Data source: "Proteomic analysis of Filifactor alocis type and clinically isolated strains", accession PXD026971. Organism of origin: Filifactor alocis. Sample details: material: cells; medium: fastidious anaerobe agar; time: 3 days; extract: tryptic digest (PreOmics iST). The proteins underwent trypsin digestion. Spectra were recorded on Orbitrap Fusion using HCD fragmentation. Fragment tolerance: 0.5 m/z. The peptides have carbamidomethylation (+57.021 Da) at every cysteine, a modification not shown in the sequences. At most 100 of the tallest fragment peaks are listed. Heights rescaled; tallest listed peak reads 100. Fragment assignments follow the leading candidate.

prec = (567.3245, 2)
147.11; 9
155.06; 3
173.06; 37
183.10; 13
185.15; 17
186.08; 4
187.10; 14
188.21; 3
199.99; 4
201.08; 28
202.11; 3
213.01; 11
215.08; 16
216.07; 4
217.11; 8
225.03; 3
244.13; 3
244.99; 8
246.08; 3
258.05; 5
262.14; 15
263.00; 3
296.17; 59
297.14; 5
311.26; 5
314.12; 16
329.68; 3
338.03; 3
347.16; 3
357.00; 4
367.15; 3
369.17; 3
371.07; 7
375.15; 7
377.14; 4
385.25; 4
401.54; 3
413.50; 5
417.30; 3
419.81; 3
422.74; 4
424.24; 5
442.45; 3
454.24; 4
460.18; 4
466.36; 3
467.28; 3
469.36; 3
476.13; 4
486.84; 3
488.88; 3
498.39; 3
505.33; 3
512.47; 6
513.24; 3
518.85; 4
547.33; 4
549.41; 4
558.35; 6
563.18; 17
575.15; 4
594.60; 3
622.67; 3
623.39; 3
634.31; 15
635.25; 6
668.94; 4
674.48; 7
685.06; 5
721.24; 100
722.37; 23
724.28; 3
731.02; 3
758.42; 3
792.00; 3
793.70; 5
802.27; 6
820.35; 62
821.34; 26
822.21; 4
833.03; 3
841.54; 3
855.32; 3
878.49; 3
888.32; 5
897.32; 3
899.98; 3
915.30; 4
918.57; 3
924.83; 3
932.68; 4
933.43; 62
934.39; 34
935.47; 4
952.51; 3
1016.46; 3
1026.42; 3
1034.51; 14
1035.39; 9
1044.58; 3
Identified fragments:
mz,ion
147.11,y1 +K
262.14,y2 +D
375.15,y3 +L
476.13,y4 +T
563.18,y5 +S
634.31,y6 +A
721.24,y7 +S
820.35,y8 +V
933.43,y9 +L
1034.51,y10 +T
201.08,b2 +VT
314.12,b3 +L
1016.46,y10-H2O
183.10,b2-H2O
296.17,b3-H2O
173.06,a2
385.25,a4
635.25,y6 isotope
722.37,y7 isotope
821.34,y8 isotope
934.39,y9 isotope
1035.39,y10 isotope
Match: VTLVSASTLDK (almost certain, 99%)
Modified residues: none; Formula: C49H88N12O18; Theoretical neutral mass: 1132.6340 Da; Matched intensity: 63%; Bonds covered: 10 of 10; Protein match: Large ribosomal subunit protein uL18 (rplR, D6GQ56); Location: 51-61; Neutral mass: 1132.634 Da; Order not fixed by the main ion series: none